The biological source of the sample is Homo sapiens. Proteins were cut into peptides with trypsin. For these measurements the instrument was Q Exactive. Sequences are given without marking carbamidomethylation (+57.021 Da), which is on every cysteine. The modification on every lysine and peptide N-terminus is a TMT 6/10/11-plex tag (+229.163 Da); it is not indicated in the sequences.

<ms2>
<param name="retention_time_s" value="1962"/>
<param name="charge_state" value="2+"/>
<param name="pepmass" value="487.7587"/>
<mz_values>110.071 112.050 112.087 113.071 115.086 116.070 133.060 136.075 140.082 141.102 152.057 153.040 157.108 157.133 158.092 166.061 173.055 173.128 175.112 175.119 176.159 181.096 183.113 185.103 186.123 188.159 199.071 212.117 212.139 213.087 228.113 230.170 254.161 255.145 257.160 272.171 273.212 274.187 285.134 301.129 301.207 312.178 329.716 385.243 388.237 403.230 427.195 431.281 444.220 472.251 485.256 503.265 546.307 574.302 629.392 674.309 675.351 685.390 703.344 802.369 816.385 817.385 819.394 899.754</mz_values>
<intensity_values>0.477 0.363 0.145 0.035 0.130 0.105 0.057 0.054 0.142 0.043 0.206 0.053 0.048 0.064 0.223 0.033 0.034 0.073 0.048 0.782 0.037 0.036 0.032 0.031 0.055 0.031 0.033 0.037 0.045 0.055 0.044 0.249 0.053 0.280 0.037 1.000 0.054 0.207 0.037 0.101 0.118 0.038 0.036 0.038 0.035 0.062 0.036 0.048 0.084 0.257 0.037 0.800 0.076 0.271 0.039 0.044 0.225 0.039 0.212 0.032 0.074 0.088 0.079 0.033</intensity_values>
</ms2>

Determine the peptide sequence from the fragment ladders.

The 2+ precursor ion, m/z 487.7587, has neutral mass 973.503 Da.

y fragments, read from the C-terminus, starting with one water and one proton (19.018):
y1 175.119: +156.101 = R
y2 272.171: +97.052 = P
y4 472.251: +200.080 = a gap, perhaps A + E
y6 674.309: +202.058 = a gap, perhaps A + M, or D + S
From the last y ion to the intact peptide (MH+): 300.20 = A with the terminal +229.16

We read the b series from the N-terminus, starting from a proton (1.007):
b1 301.207: +300.200 = A with the terminal +229.16
b2 388.237: +87.030 = S
b3 503.265: +115.028 = D
b4 574.302: +71.037 = A
b5 703.344: +129.042 = E
Subtract the last b ion from the whole peptide (MH+, less water): 253.16 = a gap, perhaps P + R

Match = ASDAEPR, mass (calc.) = 973.503 Da.

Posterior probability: 99%
Matched peaks: 175.119 -> y1, 272.171 -> y2, 472.251 -> y4, 674.309 -> y6, 301.207 -> b1, 388.237 -> b2, 503.265 -> b3, 574.302 -> b4, 703.344 -> b5, 157.108 -> y1-18, 158.092 -> y1-17, 254.161 -> y2-18, 255.145 -> y2-17, 228.113 -> y4-17(2+), 285.134 -> y5-18(2+), 485.256 -> b3-18, 273.212 -> a1, 546.307 -> a4, 675.351 -> a5, 112.087 -> immonium R-17, 230.170 -> intact tag